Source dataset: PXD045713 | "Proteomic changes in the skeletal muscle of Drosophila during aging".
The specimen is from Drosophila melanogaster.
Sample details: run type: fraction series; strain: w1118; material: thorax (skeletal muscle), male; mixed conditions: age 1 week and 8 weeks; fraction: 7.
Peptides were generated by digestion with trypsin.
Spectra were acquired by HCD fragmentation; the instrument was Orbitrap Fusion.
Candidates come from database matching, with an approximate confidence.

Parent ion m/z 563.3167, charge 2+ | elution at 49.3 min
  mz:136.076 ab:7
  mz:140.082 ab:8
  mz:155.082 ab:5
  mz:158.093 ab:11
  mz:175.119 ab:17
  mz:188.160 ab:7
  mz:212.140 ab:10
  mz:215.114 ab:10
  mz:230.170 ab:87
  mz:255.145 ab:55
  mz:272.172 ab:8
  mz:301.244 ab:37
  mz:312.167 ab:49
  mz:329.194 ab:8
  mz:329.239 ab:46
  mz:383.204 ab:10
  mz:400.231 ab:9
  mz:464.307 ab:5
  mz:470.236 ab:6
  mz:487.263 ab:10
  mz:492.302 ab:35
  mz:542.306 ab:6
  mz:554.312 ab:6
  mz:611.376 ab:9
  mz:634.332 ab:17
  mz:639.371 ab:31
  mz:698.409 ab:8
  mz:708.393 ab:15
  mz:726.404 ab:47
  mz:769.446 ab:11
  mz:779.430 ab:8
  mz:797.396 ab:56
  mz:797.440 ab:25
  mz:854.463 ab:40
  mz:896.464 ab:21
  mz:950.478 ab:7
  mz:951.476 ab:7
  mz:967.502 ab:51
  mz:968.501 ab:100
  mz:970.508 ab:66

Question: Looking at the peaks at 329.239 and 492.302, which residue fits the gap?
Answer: The step is 163.063; tyrosine (Y) has residue mass 163.063 and matches it.

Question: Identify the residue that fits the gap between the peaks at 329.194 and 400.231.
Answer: The residue mass of alanine (A) is 71.037, which matches the gap of 71.037.

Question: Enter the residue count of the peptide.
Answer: 8 amino acid residues.

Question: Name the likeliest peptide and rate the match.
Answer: [TMT6plex]-VYFSAGPR (very strong)

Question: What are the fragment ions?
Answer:
136.076 imm Y
155.082 GP internal
158.093 y1-NH3
175.119 y1
230.170 whole tag
255.145 y2-NH3
272.172 y2
301.244 a1
312.167 y3-NH3
329.194 y3
329.239 b1
383.204 y4-NH3
400.231 y4
464.307 a2
470.236 y5-NH3
487.263 y5
492.302 b2
554.312 prec-H2O++
611.376 a3
634.332 y6
639.371 b3
698.409 a4
708.393 b4-H2O
726.404 b4
769.446 a5
779.430 b5-H2O
797.396 y7
797.440 b5
854.463 b6

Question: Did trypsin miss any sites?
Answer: Count: 0.

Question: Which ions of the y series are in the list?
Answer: y1, y2, y3, y4, y5, y6 and y7.